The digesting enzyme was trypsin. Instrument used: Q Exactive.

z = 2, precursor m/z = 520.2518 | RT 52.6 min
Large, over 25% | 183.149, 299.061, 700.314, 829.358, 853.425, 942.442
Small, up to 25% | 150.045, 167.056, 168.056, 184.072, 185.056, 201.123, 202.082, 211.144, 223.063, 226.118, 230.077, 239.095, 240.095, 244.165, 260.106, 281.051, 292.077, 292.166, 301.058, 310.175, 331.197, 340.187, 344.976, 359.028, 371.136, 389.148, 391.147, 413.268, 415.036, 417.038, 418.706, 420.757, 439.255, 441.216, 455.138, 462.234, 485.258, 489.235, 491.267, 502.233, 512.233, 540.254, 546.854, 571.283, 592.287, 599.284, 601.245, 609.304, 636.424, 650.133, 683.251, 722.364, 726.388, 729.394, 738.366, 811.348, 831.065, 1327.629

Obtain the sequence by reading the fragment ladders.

Taking the precursor at m/z 520.2518 with its charge of 2+, we get a neutral mass of 1038.489 Da.

y ladder from the C-terminus, baseline water + proton = 19.018:
y2 310.175: +291.157 = a mass that would fit K + Y
y3 441.216: +131.041 = M
y4 601.245: +160.029 = C(+57.02)
y5 700.314: +99.069 = V
y6 829.358: +129.044 = E
y7 942.442: +113.084 = L/I
Going from the last y ion to the whole peptide (MH+): 97.05 = P

b series read N-terminus first; origin at a proton (1.007):
b2 211.144: +210.137 = a mass that would fit L/I + P
b3 340.187: +129.043 = E
b4 439.255: +99.068 = V
b5 599.284: +160.029 = C(+57.02)
Last b ion to whole peptide (MH+, less water): 422.20 = residues left unassigned

Sequence with mass gaps: PLEVC(cam)M[gap 291.157]. I and L are not distinguished.

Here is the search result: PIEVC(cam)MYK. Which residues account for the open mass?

Gap 291.157 -> YK (291.158)
Total: 1038.488 Da calculated, 1038.489 Da from the precursor.

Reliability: confident, 99%
Peaks accounted for: {"183.15": "a2", "211.14": "b2", "260.11": "internal-VC(cam)", "292.08": "internal-C(cam)M", "292.17": "y2-H2O", "310.18": "y2", "340.19": "b3", "371.14": "internal-EVC(cam)-H2O", "389.15": "internal-EVC(cam)", "391.15": "internal-VC(cam)M", "439.26": "b4", "441.22": "y3", "455.14": "internal-C(cam)MY", "502.23": "internal-IEVC(cam)", "599.28": "b5", "601.25": "y4", "700.31": "y5", "811.35": "y6-H2O", "829.36": "y6", "942.44": "y7"}